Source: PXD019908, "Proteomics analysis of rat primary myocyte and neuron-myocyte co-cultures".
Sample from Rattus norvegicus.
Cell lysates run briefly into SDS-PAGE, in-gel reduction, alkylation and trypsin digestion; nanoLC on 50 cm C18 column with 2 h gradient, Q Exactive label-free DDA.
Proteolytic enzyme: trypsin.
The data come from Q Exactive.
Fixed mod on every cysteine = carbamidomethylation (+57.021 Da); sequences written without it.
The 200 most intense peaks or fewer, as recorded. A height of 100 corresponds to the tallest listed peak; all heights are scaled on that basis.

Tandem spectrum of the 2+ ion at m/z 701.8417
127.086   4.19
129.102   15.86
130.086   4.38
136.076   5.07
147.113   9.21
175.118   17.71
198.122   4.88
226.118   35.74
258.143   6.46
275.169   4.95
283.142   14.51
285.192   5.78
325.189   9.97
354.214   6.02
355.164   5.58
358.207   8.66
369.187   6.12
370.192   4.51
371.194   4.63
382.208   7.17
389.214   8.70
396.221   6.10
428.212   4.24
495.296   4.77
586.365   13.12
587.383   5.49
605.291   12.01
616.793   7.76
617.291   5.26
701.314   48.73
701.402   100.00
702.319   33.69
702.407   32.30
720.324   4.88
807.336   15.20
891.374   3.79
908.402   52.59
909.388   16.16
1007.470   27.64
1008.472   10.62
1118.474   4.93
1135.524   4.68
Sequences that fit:
* LGPQVTSDSENQK (0.99)
Molecular formula: C57H95N17O24 | Mass error: -3.4 ppm | Intensity explained: 47% | Backbone bonds with an ion: 10 of 12 | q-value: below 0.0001 | Protein: Sorbin and SH3 domain containing 1 (Sorbs1, A0A8I6AFH7) | Protein positions: 351-363 | Protein's organism: Rattus norvegicus | Measured neutral mass: 1401.669 Da | Residues whose order the peaks leave open: L1-G2, S9-E10
Annotated peaks: 129.10 is y1-H2O; 130.09 is y1-NH3; 147.11 is y1; 198.12 is internal PQ-CO; 226.12 is internal PQ; 258.14 is y2-NH3; 275.17 is y2; 283.14 is internal GPQ; 325.19 is internal PQV; 382.21 is internal GPQV; 389.21 is y3; 396.22 is b4; 495.30 is b5; 605.29 is y5; 616.79 is y11(2+); 617.29 is y11(2+) M+1; 720.32 is y6; 807.34 is y7; 891.37 is y8-NH3; 908.40 is y8; 1007.47 is y9; 1008.47 is y9 M+1; 1118.47 is y10-NH3; 1135.52 is y10